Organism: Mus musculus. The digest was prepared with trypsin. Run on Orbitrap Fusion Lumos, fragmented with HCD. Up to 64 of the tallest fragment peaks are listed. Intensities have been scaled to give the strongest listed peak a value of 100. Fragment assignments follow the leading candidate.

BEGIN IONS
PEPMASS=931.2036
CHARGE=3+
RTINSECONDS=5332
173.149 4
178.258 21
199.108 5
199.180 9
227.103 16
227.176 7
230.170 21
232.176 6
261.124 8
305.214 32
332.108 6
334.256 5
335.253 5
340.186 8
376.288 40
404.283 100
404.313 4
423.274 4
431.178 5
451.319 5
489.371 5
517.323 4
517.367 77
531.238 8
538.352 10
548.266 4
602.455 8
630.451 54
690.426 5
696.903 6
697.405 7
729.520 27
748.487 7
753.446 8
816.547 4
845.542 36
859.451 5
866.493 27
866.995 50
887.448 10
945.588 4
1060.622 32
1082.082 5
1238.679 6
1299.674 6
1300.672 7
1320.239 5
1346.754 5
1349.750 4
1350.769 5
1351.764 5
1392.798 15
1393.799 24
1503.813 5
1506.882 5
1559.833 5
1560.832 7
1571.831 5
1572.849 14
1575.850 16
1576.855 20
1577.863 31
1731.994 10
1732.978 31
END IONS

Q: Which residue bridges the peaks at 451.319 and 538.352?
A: A gap of 87.033 fits serine (S), residue mass 87.032.

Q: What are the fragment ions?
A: 199.11 (int. PE-CO) | 199.18 (int. LI-CO) | 227.10 (int. PE) | 227.18 (int. LI) | 261.12 (int. PY) | 305.21 (whole tag) | 332.11 (int. SED) | 340.19 (int. PEL) | 376.29 (a1) | 404.28 (b1) | 423.27 (y5++) | 431.18 (int. VSED) | 451.32 (y1) | 489.37 (a2) | 517.37 (b2) | 538.35 (y2) | 548.27 (int. PYMR) | 602.46 (a3) | 630.45 (b3) | 696.90 (y9++) | 697.41 (y9++ 13C) | 729.52 (b4) | 748.49 (y4) | 753.45 (y10++) | 816.55 (b5) | 845.54 (y5) | 866.49 (y12++) | 867.00 (y12++ 13C) | 945.59 (b6) | 1060.62 (b7) | 1392.80 (y9) | 1393.80 (y9 13C)

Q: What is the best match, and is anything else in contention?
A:
1. [TMTpro]-VLIVSEDPELPYMRPPLSK[TMTpro] [0.99]

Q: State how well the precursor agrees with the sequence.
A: Computed m/z 931.2023, giving +1.4 ppm error.